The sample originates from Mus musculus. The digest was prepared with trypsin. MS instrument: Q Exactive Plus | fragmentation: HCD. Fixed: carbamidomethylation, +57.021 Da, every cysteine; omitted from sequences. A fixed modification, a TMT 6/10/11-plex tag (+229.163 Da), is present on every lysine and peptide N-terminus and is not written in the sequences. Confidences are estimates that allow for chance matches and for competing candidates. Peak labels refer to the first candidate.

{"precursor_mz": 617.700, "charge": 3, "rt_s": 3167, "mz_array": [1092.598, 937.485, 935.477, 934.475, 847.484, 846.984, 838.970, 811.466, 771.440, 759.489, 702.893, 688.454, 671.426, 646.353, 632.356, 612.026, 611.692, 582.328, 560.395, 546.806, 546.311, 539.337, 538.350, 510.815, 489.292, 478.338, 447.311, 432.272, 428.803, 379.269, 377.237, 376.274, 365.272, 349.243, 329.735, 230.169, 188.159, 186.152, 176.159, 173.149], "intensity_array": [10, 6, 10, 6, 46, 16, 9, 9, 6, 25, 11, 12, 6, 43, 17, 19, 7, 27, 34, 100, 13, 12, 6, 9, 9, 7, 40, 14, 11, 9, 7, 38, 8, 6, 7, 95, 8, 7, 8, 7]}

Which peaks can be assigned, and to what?
376.274 -> y1 | 447.311 -> y2 | 560.395 -> y3 | 688.454 -> y4 | 759.489 -> y5 | 377.237 -> b1 | 432.272 -> b3^2 | 489.292 -> b4^2 | 1092.598 -> b5 | 546.806 -> b5^2 | 582.328 -> b6^2 | 646.353 -> b7^2 | 702.893 -> b8^2 | 671.426 -> y4-NH3 | 349.243 -> a1 | 611.692 -> precursor-H2O^3 | 612.026 -> precursor-NH3^3 | 230.169 -> intact tag

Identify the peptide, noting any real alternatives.
FKENDAQLAK (0.99)

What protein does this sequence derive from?
T-cell-specific guanine nucleotide triphosphate-binding protein 1 (Tgtp1, Q62293), residues 147 to 156 (other genes whose proteins hold it: 5).

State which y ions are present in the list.
y1, y2, y3, y4 and y5.